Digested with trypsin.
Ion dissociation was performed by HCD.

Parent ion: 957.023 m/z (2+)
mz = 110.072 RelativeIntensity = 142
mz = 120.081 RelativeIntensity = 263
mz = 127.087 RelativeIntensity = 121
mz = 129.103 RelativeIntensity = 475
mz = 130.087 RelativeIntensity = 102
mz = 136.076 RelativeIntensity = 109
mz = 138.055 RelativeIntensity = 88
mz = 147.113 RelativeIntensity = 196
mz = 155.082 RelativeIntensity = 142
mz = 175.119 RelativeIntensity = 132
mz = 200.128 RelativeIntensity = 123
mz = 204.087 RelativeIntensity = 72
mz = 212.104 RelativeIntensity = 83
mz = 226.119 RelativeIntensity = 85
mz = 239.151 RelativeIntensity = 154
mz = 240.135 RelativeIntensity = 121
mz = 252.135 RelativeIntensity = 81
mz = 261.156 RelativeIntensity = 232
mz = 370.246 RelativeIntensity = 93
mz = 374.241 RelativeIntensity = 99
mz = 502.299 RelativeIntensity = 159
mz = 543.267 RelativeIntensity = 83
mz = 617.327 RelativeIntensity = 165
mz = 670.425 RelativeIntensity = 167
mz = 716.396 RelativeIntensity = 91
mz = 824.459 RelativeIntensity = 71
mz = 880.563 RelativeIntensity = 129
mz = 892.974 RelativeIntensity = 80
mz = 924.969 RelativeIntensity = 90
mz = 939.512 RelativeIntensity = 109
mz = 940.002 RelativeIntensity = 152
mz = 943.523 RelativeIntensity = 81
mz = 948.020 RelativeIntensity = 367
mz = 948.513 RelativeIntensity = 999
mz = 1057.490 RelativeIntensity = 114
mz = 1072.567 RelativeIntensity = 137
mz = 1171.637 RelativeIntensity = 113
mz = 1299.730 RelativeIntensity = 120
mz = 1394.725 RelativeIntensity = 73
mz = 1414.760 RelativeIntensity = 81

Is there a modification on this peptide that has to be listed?
No reportable modification.

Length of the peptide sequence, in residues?
16 residues.

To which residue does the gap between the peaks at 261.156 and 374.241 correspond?
The residue mass of leucine or isoleucine (L/I) is 113.084, which matches the gap of 113.085.

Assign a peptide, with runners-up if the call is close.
{"QKLEDKVENLVDQLNK": "99%"}

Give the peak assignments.
147.11 = y1 +K, 261.16 = y2 +N, 374.24 = y3 +L, 502.30 = y4 +Q, 617.33 = y5 +D, 716.40 = y6 +V, 943.52 = y8 +NL, 1072.57 = y9 +E, 1171.64 = y10 +V, 1299.73 = y11 +K, 1414.76 = y12 +D, 370.25 = b3 +QKL, 129.10 = y1-H2O, 130.09 = y1-NH3, 239.15 = b2-H2O, 240.14 = b2-NH3, 824.46 = b7-NH3, 1394.73 = b12-NH3, 948.02 = p-H2O^2, 948.51 = p-NH3^2